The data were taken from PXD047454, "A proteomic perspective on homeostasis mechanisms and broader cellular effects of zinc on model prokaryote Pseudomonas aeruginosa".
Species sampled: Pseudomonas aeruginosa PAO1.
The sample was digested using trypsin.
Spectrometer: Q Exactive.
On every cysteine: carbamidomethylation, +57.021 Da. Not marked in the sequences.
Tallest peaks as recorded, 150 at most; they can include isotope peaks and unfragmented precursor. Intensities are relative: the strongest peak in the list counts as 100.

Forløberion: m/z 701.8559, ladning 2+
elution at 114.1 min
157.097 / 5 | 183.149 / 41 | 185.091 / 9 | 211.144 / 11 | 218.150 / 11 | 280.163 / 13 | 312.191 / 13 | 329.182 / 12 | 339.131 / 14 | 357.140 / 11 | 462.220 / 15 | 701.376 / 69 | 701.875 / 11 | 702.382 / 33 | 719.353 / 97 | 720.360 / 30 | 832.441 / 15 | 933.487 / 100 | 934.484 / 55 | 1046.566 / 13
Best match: GDSPITLGSLDEAK (90%)
Monoisotopic mass: 1401.6987 Da
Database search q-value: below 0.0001
Protein's organism: Pseudomonas aeruginosa
Neutral mass: 1401.697 Da
Order not fixed by the main ion series: G1-P4, G8-L10, D11-E12, A13-K14
Peaks accounted for:
m/z 157.10: int SP-CO
m/z 183.15: int PI-CO
m/z 185.09: int SP
m/z 211.14: int PI
m/z 218.15: y2
m/z 312.19: int PIT
m/z 329.18: y3-H2O
m/z 339.13: b4-H2O
m/z 357.14: b4
m/z 462.22: y4
m/z 719.35: y7
m/z 720.36: y7 isotope
m/z 832.44: y8
m/z 933.49: y9
m/z 934.48: y9 isotope
m/z 1046.57: y10